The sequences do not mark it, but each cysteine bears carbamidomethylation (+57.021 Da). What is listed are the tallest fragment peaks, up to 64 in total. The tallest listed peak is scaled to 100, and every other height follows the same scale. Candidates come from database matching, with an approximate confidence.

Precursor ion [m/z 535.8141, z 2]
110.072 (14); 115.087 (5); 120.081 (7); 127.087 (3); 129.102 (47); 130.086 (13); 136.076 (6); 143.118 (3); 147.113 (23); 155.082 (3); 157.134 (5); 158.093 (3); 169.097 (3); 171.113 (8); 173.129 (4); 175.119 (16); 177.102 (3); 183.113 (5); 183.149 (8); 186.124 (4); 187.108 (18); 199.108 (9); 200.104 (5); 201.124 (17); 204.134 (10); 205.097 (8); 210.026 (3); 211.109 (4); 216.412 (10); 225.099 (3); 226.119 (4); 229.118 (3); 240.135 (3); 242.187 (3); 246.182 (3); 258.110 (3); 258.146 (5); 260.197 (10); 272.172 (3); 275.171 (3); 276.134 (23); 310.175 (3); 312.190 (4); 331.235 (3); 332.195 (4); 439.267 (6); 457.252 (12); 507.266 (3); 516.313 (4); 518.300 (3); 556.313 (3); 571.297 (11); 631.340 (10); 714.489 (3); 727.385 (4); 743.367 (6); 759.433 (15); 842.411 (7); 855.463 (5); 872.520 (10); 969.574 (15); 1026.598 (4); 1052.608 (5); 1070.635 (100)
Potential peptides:
* TPIKDALGAGK [0.99]
Modifications: none
Elemental formula: C47H83N13O15
Theoretical neutral mass: 1069.6132 Da
Precursor error: +0.5 ppm
Explained intensity: 35%
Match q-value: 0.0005
Protein match: ribose-5-phosphate isomerase (LOC100840549, I1H368)
Position in protein: 235-245
Neutral mass: 1069.614 Da
Ion assignments:
mz,ion
129.102,y1-H2O
130.086,y1-NH3
147.113,y1
171.113,a2
186.124,y2-H2O
187.108,y2-NH3
199.108,b2
204.134,y2
258.146,y3-NH3
275.171,y3
312.190,b3
332.195,y4
516.313,y6
631.340,y7
759.433,y8
872.520,y9
969.574,y10

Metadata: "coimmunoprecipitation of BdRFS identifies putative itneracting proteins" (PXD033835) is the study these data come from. The sample under study is from Brachypodium distachyon. Experimental condition: material: leaf; health: healthy; extract: co-immunoprecipitation eluate, in-gel trypsin digest. Enzyme: trypsin. Instrument = Q Exactive HF. Processing: isotope clusters collapsed and converted to charge 1; other peaks left as measured.